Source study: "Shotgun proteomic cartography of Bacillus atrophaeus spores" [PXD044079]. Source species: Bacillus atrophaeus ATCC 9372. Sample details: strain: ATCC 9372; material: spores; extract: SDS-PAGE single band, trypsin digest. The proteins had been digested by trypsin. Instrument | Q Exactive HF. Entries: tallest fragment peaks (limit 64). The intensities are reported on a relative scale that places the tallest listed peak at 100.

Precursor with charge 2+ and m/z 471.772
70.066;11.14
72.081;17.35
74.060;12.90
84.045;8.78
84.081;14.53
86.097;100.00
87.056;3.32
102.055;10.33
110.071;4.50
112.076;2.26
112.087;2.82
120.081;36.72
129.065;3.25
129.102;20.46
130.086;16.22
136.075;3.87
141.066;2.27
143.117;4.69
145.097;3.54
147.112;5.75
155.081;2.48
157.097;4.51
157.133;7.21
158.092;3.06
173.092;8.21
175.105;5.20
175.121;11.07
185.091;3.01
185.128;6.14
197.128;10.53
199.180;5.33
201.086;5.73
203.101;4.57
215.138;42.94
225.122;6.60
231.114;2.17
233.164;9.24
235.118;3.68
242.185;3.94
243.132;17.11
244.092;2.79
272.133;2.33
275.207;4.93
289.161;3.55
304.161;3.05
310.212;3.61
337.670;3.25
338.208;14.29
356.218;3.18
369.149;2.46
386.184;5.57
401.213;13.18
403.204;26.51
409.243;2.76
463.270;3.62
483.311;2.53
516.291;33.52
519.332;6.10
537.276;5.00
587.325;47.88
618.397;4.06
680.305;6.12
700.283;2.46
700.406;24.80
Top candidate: ELLAINNR
Certainty: near certain, 99%
Modified residues: none
Matched intensity: 57%
Cleavages seen: 6 of 7
From protein: Stage V sporulation protein AF (BATR1942_09970, A0ABM5LYJ0)
Protein positions: 66-73
Organism: Bacillus atrophaeus
Observed mass: 941.529 Da
Residues the ladder does not order: E1-L2
Explained peaks: 84.045: immonium E-H2O, 86.097: immonium L/I, 87.056: immonium N, 102.055: a1, 112.087: immonium R-NH3, 157.133: int. LA-CO, 158.092: y1-NH3, 175.121: y1, 185.128: int. LA, 215.138: a2, 225.122: b2-H2O, 243.132: b2, 272.133: y2-NH3, 289.161: y2, 338.208: b3-H2O, 356.218: b3, 386.184: y3-NH3, 403.204: y3, 409.243: b4-H2O, 516.291: y4, 587.325: y5, 700.406: y6